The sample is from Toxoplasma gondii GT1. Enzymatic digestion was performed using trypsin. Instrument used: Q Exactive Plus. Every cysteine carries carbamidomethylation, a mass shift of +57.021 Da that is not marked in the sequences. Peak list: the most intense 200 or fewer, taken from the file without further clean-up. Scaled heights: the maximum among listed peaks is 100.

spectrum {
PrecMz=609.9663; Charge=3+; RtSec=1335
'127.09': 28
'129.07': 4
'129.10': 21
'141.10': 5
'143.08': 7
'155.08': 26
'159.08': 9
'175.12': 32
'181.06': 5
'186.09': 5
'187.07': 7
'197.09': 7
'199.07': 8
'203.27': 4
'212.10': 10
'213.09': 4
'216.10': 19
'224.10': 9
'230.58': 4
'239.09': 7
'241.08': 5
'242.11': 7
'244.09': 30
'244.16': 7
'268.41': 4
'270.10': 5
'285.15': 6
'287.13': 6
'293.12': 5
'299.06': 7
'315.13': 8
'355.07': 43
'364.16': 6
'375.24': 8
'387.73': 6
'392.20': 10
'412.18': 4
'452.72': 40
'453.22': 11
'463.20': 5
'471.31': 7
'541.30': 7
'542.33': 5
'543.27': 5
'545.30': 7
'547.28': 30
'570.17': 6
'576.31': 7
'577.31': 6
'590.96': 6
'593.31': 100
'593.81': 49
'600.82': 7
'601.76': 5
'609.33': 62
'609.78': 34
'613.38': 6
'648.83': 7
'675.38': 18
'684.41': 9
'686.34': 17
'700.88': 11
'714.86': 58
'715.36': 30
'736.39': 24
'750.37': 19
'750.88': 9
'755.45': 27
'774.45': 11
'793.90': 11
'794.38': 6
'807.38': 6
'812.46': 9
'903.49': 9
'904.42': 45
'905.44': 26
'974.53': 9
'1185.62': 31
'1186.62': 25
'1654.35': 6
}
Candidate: GPSSAGGEPNAEVKGDVTR, probability 99%
Formula: C74H122N24O30
Mass error: +0.7 ppm
Protein match: Selenide, water dikinase (TGGT1_280560, S7UU79)
Protein positions: 649-667
Taxon: Toxoplasma gondii
Peak assignments:
ion	m/z
y11^2	593.31
y14^2	714.86
y11^2 iso1	593.81
y1	175.12
y11	1185.62
int. GGE	244.09
y14^2 iso1	715.36
y5	547.28
a2	127.09
b2	155.08
y11 iso1	1186.62
int. SAG	216.10
y15^2	750.37
y6	675.38
y13^2	686.34
y7	774.45
y16^2	793.90
int. PN	212.10
y8	903.49
y9	974.53
int. SA	159.08
y15^2 iso1	750.88
b3-H2O	224.10
int. NAE	315.13
y3	375.24
b3	242.11
int. GE	187.07
y12-H2O^2	648.83
y7^2	387.73
y18^3	590.96
int. NA	186.09
int. EPNA	412.18
int. AG	129.07
Likely interfering peptide: AASQATSEQTVAAAAPAKR/3 at m/z 610.32, with b2 143.08, y4 471.31, y6 613.38, y7 684.41, y8 755.45